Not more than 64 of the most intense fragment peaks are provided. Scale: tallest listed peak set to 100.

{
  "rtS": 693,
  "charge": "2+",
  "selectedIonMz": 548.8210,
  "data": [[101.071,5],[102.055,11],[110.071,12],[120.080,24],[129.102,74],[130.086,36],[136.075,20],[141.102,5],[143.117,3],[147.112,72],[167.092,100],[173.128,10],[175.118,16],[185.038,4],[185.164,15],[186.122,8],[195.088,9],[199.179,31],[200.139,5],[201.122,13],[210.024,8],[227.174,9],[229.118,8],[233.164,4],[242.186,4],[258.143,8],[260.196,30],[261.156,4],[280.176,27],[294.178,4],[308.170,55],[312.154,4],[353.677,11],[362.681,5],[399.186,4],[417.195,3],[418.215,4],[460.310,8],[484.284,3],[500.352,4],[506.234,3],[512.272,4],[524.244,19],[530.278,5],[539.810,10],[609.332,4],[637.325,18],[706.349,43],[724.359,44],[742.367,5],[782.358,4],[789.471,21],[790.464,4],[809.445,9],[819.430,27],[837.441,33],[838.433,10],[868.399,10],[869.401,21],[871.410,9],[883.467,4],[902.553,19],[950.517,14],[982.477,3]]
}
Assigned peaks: 102.06 = Imm-E, 110.07 = Imm-H, 129.10 = y1-H2O, 130.09 = y1-NH3, 147.11 = y1, 167.09 = a1, 173.13 = LS-CO internal, 199.18 = LL-CO internal, 201.12 = LS internal, 227.17 = LL internal, 242.19 = y2-H2O, 260.20 = y2, 280.18 = a2, 308.17 = b2, 353.68 = b6-H2O++, 362.68 = b6++, 417.20 = SEIS internal, 460.31 = y4, 506.23 = b4-H2O, 524.24 = b4, 539.81 = prec-H2O++, 609.33 = a5, 637.33 = b5, 706.35 = b6-H2O, 724.36 = b6, 789.47 = y7, 809.45 = a7, 819.43 = b7-H2O, 837.44 = b7, 902.55 = y8, 950.52 = b8
Top hit: H(cam)LSEISLLK
ID confidence: 0.65
Alternatives: (cam)-HLSEISLLK (0.25)
Positional isomers that this scan does not fully resolve.
Source protein: Myosin-2 heavy chain (mhcA, P08799)
Position in protein: 2068-2076
Organism: Dictyostelium discoideum

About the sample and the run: The study covers Dictyostelium discoideum and Salmonella enterica subsp. enterica serovar Typhimurium str. 14028S. Recorded for this sample: fraction: gel slice 2. Digestion enzyme: trypsin. Note that the data were acquired on Q Exactive with HCD fragmentation.